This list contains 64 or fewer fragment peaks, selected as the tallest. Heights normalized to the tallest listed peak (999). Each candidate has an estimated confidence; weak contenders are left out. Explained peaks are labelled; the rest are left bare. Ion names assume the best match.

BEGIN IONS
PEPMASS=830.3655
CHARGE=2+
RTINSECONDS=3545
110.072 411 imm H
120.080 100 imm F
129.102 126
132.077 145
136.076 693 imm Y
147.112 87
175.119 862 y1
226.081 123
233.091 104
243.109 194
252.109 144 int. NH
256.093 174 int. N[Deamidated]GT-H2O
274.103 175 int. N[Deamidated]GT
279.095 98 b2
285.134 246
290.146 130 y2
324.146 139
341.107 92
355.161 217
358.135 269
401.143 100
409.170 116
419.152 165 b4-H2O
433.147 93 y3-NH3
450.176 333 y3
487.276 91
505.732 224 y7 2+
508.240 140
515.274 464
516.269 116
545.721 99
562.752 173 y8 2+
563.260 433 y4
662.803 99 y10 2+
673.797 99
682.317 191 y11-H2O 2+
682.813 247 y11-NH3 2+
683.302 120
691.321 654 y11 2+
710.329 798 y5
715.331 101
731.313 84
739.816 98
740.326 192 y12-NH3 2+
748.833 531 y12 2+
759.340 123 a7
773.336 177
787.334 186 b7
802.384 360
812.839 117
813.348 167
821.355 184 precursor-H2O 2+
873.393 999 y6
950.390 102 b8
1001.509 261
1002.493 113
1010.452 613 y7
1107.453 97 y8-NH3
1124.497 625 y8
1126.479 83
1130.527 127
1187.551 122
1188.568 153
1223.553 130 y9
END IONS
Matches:
1. YN[Deamidated]GTVNHYFLC[Carbamidomethyl]DR	99%
PTMs: deamidation on N2 and carbamidomethylation on C11 | Precursor mass error: +1.0 ppm | Backbone bonds with an ion: 12 of 12 | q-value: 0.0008

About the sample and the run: The proteins underwent trypsin digestion. Recorded with HCD fragmentation (instrument: Q Exactive HF).